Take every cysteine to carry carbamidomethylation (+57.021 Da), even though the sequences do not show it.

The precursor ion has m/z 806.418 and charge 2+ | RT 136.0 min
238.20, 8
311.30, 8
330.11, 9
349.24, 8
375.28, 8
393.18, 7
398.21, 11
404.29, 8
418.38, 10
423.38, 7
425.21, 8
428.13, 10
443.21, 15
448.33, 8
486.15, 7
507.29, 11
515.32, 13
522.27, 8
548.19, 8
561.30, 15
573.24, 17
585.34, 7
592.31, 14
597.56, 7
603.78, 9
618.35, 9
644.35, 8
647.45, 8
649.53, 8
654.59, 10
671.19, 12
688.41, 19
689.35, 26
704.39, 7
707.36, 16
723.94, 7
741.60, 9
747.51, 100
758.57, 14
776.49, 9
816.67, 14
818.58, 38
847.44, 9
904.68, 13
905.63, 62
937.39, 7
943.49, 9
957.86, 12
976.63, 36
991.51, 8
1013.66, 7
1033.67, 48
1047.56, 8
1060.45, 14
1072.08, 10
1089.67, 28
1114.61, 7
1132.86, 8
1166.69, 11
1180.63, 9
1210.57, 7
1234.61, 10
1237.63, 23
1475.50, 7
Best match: VGMSGFGASAPAGVLYK
Estimated confidence: 0.99
Modified residues: none | Chemical formula: C73H114N18O21S | Intensity explained: 48% | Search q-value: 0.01 | Residues whose order the peaks leave open: V1-S4, P11-G13, L15-K17
Peak labels: y3+ 423.38 | y4+ 522.27 | y7+ 747.51 | y8+ 818.58 | y9+ 905.63 | y10+ 976.63 | y11+ 1033.67 | y12+ 1180.63 | y13+ 1237.63 | b4+ 375.28 | b8+ 707.36 | b6-H2O+ 561.30 | b7-H2O+ 618.35 | b8-H2O+ 689.35 | b9-H2O+ 776.49 | b10-H2O+ 847.44 | a5+ 404.29

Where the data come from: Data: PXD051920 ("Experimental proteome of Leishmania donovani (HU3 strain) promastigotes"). Derived from Leishmania donovani. Sample details: strain: HU3; material: promastigote cells; time: mid-logarithmic growth phase; medium: RPMI with 10% fetal bovine serum and hemin. Digested with trypsin. Mass spectrometer used: LTQ Orbitrap Velos. The fragment scans are low resolution (about ±0.5 m/z).